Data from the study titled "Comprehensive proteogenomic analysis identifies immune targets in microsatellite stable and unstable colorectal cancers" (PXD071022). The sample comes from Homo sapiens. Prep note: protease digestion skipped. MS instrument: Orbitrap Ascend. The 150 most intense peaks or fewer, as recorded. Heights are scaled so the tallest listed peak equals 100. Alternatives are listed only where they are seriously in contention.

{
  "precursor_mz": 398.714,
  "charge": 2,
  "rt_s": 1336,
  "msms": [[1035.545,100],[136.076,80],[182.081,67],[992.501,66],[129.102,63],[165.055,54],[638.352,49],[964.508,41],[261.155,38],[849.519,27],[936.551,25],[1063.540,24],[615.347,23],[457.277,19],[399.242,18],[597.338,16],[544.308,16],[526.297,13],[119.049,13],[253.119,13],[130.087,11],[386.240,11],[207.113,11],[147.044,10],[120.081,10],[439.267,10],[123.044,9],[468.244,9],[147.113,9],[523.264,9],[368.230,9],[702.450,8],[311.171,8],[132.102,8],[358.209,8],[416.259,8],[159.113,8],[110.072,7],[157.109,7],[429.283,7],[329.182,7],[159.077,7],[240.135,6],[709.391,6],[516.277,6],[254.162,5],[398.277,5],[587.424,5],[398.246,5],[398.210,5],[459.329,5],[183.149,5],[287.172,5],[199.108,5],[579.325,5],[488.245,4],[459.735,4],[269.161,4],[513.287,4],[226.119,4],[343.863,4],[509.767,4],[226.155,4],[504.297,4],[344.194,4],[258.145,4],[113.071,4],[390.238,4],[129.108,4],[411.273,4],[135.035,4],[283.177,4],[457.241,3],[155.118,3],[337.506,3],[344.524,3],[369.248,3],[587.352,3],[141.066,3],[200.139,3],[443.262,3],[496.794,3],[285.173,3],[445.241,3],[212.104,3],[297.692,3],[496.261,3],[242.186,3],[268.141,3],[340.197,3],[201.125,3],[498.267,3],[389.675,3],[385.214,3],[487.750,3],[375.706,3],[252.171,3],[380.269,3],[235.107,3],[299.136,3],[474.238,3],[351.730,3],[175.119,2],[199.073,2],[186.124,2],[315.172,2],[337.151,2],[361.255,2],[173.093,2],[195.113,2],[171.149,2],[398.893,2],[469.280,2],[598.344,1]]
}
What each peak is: 182.08 y1, 253.12 y2, 638.35 y6, 709.39 y7, 159.08 b2, 287.17 b3, 386.24 b4, 443.26 b5, 544.31 b6, 615.35 b7, 235.11 y2-H2O, 141.07 b2-H2O, 269.16 b3-H2O, 368.23 b4-H2O, 526.30 b6-H2O, 597.34 b7-H2O, 587.35 a7, 240.14 VGT-H2O internal, 258.15 VGT internal, 329.18 VGTA internal, 136.08 imm Y, 598.34 b7-H2O isotope
First choice: SAKVGTAY (firm, 99%)
Modifications: none
Elemental formula: C35H57N9O12
Intensity explained: 29%
Bonds covered: 7 of 7
Order taken from the database: none